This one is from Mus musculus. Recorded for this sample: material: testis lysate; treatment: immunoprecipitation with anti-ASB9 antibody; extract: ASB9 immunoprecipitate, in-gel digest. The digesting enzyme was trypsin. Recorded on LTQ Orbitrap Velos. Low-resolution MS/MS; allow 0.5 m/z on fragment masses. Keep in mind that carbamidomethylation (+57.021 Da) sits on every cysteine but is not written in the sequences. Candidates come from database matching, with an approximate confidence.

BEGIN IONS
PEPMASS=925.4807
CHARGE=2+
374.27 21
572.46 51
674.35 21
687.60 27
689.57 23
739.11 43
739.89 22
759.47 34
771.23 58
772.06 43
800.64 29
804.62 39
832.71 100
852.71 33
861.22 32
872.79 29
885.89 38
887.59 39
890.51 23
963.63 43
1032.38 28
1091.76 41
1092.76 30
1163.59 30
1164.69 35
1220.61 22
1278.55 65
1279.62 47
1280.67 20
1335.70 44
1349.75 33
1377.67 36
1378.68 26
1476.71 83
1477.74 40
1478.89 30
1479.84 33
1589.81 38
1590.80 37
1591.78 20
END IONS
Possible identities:
1. GEGKEEEKYIDVVINK (confidence 99%)
Mods: none
Theoretical neutral mass: 1848.9469 Da
Share of listed intensity explained: 65%
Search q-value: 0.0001
From protein: KH domain-containing, RNA-binding, signal transduction-associated protein 3 (Khdrbs3, Q9R226)
Observed mass: 1848.947 Da
Stretches of unproven order: G1-E2, G3-E5, N15-K16
Peak assignments: 374.27 -> y3; 572.46 -> y5; 687.60 -> y6; 800.64 -> y7; 963.63 -> y8; 1091.76 -> y9; 1220.61 -> y10; 1349.75 -> y11; 832.71 -> y14++; 759.47 -> b7; 887.59 -> b8; 1163.59 -> b10; 1278.55 -> b11; 1377.67 -> b12; 689.57 -> b12++; 1476.71 -> b13; 739.11 -> b13++; 1589.81 -> b14; 1032.38 -> b9-H2O; 1092.76 -> y9 isotope; 1279.62 -> b11 isotope; 1378.68 -> b12 isotope; 1477.74 -> b13 isotope; 1590.80 -> b14 isotope